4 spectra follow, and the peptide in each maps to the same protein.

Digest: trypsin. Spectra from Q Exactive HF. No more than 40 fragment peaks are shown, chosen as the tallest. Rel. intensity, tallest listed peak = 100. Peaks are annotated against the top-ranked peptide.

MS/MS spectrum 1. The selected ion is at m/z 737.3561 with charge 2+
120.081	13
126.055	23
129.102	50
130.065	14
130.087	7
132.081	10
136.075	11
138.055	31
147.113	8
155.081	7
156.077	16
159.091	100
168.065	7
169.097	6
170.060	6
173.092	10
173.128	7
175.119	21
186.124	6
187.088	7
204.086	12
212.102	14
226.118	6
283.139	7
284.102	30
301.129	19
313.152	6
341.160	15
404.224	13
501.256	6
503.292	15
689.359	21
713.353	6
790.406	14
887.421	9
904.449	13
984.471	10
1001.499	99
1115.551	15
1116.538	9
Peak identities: y1 +R = 175.119 | y3 +TQ = 404.224 | y4 +V = 503.292 | y6 +GE = 689.359 | y7 +T = 790.406 | y8 +N = 904.449 | y9 +P = 1001.499 | y9++ = 501.256 | y10 +N = 1115.551 | b2 +AT = 173.092 | y8-NH3 = 887.421 | y9-NH3 = 984.471 | b2-H2O = 155.081 | b3-H2O = 341.160 | internal-NP = 212.102 | internal-WN = 301.129 | internal-PNT = 313.152 | W immonium = 159.091
Proposed peptide: ATWNPNTGEVTQR, very high

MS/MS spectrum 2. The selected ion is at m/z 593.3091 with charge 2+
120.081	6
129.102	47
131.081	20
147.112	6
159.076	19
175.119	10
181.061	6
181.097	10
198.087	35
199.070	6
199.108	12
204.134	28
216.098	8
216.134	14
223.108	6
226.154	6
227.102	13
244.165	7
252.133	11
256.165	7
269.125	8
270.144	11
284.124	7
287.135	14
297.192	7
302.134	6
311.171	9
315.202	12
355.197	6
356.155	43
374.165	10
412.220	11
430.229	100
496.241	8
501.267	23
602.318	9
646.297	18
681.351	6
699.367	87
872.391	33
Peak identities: y1 +K = 147.112 | y2 +G = 204.134 | y4 +PE = 430.229 | y5 +A = 501.267 | y6 +T = 602.318 | y7 +P = 699.367 | b2 +SA = 159.076 | b3 +Q = 287.135 | b4 +S = 374.165 | y1-H2O = 129.102 | y4-H2O = 412.220 | y7-H2O = 681.351 | b3-H2O = 269.125 | b4-H2O = 356.155 | a2 = 131.081 | internal-PT-H2O = 181.097 | internal-QS-H2O = 198.087 | internal-PT = 199.108 | internal-QS = 216.098 | internal-PE = 227.102 | internal-PTA-H2O = 252.133 | internal-PTA = 270.144 | internal-PEG = 284.124 | internal-PTAPE = 496.241
Proposed peptide: SAQSIPTAPEGK, very high

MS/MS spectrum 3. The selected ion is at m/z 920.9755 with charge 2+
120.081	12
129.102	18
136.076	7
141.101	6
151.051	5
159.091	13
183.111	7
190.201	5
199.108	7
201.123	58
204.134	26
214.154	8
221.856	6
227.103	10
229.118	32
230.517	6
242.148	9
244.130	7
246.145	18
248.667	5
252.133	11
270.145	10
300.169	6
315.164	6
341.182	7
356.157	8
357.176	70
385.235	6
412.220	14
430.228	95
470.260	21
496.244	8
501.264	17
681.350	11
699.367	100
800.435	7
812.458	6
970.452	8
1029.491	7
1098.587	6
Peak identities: y2 +GK = 204.134 | y4 +PE = 430.228 | y5 +A = 501.264 | y7 +PT = 699.367 | y8 +I = 812.458 | y11 +AQS = 1098.587 | b2 +DL = 229.118 | b3 +Q = 357.176 | b4 +I = 470.260 | b9 = 1029.491 | y1-H2O = 129.102 | y3-H2O = 315.164 | y4-H2O = 412.220 | y7-H2O = 681.350 | a2 = 201.123 | internal-PT = 199.108 | internal-LQ-CO = 214.154 | internal-PE = 227.103 | internal-LQ = 242.148 | internal-PTA-H2O = 252.133 | internal-PTA = 270.145 | internal-IW = 300.169 | W immonium = 159.091
Proposed peptide: DLQIWSAQSIPTAPEGK, very high

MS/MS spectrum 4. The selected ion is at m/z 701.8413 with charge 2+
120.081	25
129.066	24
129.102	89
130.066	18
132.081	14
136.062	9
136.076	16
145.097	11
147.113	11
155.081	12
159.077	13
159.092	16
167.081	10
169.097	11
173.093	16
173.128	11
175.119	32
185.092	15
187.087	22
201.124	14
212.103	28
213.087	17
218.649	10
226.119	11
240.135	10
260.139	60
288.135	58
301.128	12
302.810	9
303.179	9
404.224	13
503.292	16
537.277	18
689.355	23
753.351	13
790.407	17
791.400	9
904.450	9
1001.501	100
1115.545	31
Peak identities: y1 +R = 175.119 | y2 +Q = 303.179 | y3 +T = 404.224 | y4 +V = 503.292 | y6 +GE = 689.355 | y7 +T = 790.407 | y8 +N = 904.450 | y9 +P = 1001.501 | y10 +N = 1115.545 | b2 +TW = 288.135 | a2 = 260.139 | internal-TG = 159.077 | internal-VT-CO = 173.128 | internal-VT = 201.124 | internal-NP = 212.103 | internal-WN = 301.128 | W immonium = 159.092
Proposed peptide: TWNPNTGEVTQR, very high

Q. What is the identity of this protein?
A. Galactose oxidase (ALT_3262, A0AAN4PGI6, Aspergillus lentulus).

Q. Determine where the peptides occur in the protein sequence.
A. DLQIWSAQSIPTAPEGK (192-208), SAQSIPTAPEGK (197-208), ATWNPNTGEVTQR (260-272), TWNPNTGEVTQR (261-272).

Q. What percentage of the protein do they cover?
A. Of the 690 residues in the protein, the peptides cover 30, or 4%.